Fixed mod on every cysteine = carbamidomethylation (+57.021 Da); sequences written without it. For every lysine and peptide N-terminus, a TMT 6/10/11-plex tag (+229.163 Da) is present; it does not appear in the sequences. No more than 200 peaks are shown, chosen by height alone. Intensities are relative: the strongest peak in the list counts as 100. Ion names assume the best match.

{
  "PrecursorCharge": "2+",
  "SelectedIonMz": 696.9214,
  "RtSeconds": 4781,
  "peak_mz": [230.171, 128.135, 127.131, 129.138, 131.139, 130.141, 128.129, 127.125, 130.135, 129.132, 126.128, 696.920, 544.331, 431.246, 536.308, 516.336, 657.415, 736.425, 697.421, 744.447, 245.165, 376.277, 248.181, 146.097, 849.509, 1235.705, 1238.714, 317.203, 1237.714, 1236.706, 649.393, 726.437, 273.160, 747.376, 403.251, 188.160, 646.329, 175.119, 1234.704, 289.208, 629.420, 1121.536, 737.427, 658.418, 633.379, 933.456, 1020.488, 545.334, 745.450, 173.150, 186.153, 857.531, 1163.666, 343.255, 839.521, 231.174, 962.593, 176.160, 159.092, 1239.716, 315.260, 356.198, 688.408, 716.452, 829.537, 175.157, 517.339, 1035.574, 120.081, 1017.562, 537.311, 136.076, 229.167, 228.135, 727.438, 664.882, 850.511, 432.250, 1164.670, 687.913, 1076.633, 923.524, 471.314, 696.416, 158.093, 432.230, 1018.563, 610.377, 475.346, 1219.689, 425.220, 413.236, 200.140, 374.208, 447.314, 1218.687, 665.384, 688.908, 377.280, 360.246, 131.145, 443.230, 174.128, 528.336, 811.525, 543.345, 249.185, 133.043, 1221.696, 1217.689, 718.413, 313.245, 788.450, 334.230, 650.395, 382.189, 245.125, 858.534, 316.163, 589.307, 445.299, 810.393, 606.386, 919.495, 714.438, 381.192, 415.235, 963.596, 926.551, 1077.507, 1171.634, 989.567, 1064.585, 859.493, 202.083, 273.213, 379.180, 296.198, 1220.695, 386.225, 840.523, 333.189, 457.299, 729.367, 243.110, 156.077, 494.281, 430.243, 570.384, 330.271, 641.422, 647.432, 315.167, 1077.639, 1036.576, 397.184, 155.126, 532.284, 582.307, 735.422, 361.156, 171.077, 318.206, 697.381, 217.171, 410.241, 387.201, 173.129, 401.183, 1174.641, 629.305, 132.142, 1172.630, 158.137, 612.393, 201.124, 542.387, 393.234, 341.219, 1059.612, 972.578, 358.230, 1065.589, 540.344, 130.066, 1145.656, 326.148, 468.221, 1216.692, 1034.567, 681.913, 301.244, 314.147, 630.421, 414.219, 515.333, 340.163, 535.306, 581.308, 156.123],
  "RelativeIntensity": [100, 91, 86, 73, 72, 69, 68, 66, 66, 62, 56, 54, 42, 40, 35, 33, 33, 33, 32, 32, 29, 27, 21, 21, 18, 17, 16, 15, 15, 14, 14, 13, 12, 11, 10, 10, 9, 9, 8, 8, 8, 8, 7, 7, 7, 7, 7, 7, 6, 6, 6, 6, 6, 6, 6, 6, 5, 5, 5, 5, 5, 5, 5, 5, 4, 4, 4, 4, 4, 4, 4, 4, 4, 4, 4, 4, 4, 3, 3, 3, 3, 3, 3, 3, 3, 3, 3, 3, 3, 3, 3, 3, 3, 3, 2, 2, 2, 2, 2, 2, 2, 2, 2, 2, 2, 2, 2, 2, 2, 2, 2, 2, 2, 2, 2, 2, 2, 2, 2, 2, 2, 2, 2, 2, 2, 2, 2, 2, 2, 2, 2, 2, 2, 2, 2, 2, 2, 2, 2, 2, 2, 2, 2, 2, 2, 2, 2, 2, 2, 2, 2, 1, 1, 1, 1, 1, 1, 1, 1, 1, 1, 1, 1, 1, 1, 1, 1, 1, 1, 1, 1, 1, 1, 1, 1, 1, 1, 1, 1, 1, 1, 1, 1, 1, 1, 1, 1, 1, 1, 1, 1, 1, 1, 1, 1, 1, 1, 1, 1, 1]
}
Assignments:
m/z 376.277: y1
m/z 536.308: y2
m/z 649.393: y3
m/z 736.425: y4
m/z 849.509: y5
m/z 962.593: y6
m/z 1076.633: y7
m/z 317.203: b1
m/z 431.246: b2
m/z 544.331: b3
m/z 657.415: b4
m/z 744.447: b5
m/z 857.531: b6
m/z 1017.562: b7
m/z 718.413: y4-H2O
m/z 1059.612: y7-NH3
m/z 413.236: b2-H2O
m/z 414.219: b2-NH3
m/z 726.437: b5-H2O
m/z 839.521: b6-H2O
m/z 289.208: a1
m/z 403.251: a2
m/z 516.336: a3
m/z 629.420: a4
m/z 716.452: a5
m/z 829.537: a6
m/z 989.567: a7
m/z 687.913: p-H2O²⁺
m/z 688.408: p-NH3²⁺
m/z 696.920: p²⁺
m/z 173.129: int LS-CO
m/z 200.140: int NL-CO
m/z 201.124: int LS
m/z 228.135: int NL
m/z 341.219: int NLL
m/z 361.156: int SIC
m/z 133.043: imm(C(cam))
m/z 230.171: intact tag
m/z 126.128: reporter ion
m/z 127.125: reporter ion
m/z 127.131: reporter ion
m/z 128.129: reporter ion
m/z 128.135: reporter ion
m/z 129.132: reporter ion
m/z 129.138: reporter ion
m/z 130.135: reporter ion
m/z 130.141: reporter ion
m/z 131.139: reporter ion
m/z 131.145: reporter ion
m/z 132.142: reporter ion+i
m/z 231.174: intact tag+i
m/z 318.206: b1+i
m/z 377.280: y1+i
m/z 432.250: b2+i
m/z 517.339: a3+i
m/z 537.311: y2+i
m/z 545.334: b3+i
m/z 630.421: a4+i
m/z 650.395: y3+i
m/z 658.418: b4+i
m/z 688.908: p-NH3²⁺+i
m/z 697.421: p²⁺+i
m/z 727.438: b5-H2O+i
m/z 737.427: y4+i
m/z 745.450: b5+i
m/z 840.523: b6-H2O+i
m/z 850.511: y5+i
m/z 858.534: b6+i
m/z 963.596: y6+i
m/z 1018.563: b7+i
m/z 1077.639: y7+i
Assignment: SNLLSICK
Reliability: near certain
Elemental formula: C55[13C]8H111N13[15N]2O17S
Share of listed intensity explained: 75%
Cleavages seen: 7 of 7
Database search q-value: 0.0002
Protein match: Myelin proteolipid protein (Plp1, P60202)
Residues: 222-229
Observed mass: 1391.828 Da
Order taken from the database: none

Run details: Taxon: Mus musculus. Recorded for this sample: material: spinal cord, Triton X-100 insoluble fraction; extract: 0.5% Triton X-100 insoluble fraction. The digest was prepared with trypsin. Instrument: Orbitrap Fusion Lumos.